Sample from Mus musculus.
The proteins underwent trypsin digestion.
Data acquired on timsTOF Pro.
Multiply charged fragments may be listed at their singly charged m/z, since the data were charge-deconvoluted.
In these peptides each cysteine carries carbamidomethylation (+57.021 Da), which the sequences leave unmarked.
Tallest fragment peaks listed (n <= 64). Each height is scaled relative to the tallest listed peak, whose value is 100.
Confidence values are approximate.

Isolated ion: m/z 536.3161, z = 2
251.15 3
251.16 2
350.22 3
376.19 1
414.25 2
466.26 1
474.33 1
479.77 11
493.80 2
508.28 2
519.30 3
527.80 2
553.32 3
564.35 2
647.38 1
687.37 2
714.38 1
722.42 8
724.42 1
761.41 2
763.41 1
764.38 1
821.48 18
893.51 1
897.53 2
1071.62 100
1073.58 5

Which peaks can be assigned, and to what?
508.28: y4 | 722.42: y5 +K(hib) | 821.48: y6 +V | 479.77: y7^2 +H | 251.15: b2 +LH | 350.22: b3 +V | 564.35: b4 +K(hib) | 897.53: b7 +SVF | 527.80: p-NH3^2 | 1071.62: p

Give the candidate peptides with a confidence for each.
- LHVK(hib)SVFR [0.90]

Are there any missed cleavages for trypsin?
No.

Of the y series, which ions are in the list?
y4, y5, y6 and y7.